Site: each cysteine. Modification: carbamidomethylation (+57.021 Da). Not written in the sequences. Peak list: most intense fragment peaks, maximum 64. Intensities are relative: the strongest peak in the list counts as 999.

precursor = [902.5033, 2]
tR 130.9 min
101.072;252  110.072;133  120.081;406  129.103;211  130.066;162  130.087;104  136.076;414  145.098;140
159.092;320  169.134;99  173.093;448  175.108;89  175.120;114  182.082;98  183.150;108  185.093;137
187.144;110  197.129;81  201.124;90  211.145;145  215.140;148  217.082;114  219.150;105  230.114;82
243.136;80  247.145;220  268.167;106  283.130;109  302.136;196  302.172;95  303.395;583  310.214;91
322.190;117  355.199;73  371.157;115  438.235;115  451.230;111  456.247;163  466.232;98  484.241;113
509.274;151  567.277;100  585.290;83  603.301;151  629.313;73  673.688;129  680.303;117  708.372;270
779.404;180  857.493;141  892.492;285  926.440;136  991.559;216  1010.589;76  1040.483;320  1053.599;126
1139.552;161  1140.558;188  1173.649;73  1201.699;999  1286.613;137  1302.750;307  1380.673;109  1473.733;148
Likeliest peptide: TAESLTPLVLAAQSQFK
Match confidence: 0.99
Modifications: none | Calculated monoisotopic mass: 1802.9778 Da | Error: +7.9 ppm | Bonds covered: 9 of 16 | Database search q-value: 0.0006 | Neutral mass: 1802.992 Da | Order not fixed by the main ion series: T1-A2, S4-L5, P7-L8, A12-Q13, S14-K17
Assignments:
| m/z | ion |
|---|---|
| 509.274 | y4 |
| 708.372 | y6 |
| 779.404 | y7 |
| 892.492 | y8 |
| 991.559 | y9 |
| 1201.699 | y11 |
| 1302.750 | y12 |
| 173.093 | b2 |
| 302.136 | b3 |
| 603.301 | b6 |
| 129.103 | y1-H2O |
| 130.087 | y1-NH3 |
| 438.235 | y8-NH3 2+ |
| 371.157 | b4-H2O |
| 484.241 | b5-H2O |
| 585.290 | b6-H2O |
| 145.098 | a2 |
| 302.172 | internal SLT |
| 310.214 | internal PLV |
| 101.072 | immonium Q |
| 120.081 | immonium F |

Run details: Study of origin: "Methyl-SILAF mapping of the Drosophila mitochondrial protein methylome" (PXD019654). Sampled organism(s): Drosophila melanogaster. Proteins were proteolysed with trypsin. Note that fragmentation was by HCD.